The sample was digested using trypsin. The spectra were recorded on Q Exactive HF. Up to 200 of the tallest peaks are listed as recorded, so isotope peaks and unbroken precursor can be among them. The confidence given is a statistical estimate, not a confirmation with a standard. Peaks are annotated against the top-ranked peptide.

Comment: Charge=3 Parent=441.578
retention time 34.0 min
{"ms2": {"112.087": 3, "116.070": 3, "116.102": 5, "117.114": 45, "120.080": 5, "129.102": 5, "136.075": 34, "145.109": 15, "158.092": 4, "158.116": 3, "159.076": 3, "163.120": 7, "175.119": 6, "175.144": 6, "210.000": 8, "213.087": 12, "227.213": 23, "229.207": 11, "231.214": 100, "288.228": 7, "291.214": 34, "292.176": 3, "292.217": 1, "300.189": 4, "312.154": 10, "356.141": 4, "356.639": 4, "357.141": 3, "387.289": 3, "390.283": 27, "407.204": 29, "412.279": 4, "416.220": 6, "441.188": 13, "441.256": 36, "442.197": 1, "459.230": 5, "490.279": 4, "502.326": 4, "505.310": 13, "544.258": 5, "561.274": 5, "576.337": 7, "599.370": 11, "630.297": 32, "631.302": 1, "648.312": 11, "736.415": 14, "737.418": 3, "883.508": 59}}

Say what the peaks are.
y1 +K(itraq4) = 291.214 | y2 +V = 390.283 | y3 +D = 505.310 | y4 +A = 576.337 | b1 +(itraq4)-F = 292.176 | b2 +D = 407.204 | b4 +PG = 561.274 | b5 +S = 648.312 | b5-H2O = 630.297 | int. DPGS = 357.141 | immonium F = 120.080 | whole tag = 145.109 | reporter = 116.102 | reporter = 117.114 | y1 iso1 = 292.217 | b5-H2O iso1 = 631.302

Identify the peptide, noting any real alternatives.
(itraq4)-FDPGSVADVK(itraq4)
Conf.: very high, 99%

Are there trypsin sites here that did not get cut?
No.

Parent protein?
Reticulon-like protein (TRITD_5Av1G213400, A0A9R0U1J5, Triticum turgidum), residues 54 to 63; it is shared, with other genes numbering 2.